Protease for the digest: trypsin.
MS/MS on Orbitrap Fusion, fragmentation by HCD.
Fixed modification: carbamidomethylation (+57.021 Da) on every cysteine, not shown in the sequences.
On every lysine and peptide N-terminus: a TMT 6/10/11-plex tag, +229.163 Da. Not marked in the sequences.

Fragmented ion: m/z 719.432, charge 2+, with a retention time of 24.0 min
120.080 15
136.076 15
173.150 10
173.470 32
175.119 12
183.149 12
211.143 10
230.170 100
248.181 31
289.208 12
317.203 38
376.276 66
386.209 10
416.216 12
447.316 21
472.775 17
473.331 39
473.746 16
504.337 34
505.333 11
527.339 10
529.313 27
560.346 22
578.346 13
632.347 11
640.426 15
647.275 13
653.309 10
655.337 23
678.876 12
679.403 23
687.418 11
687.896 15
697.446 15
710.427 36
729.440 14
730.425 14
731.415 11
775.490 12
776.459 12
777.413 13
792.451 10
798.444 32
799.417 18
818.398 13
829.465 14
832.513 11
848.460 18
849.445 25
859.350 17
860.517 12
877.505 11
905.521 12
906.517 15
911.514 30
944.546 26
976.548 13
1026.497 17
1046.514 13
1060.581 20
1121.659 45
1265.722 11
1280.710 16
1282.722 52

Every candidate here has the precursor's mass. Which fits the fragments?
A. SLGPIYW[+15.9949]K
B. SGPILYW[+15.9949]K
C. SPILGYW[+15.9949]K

(C)
For the b and y ions, the match counts are 6 for A, 6 for B and 10 for C.

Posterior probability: 90%
Peak identities: Imm-Y 136.076, whole tag 230.170, a1 289.208, b1 317.203, y1 376.276, b3 527.339, y2 578.346, b4 640.426, b5 697.446, prec-H2O²⁺ 710.427, y4 798.444, a6 832.513, b6 860.517, y5 911.514, y7 1121.659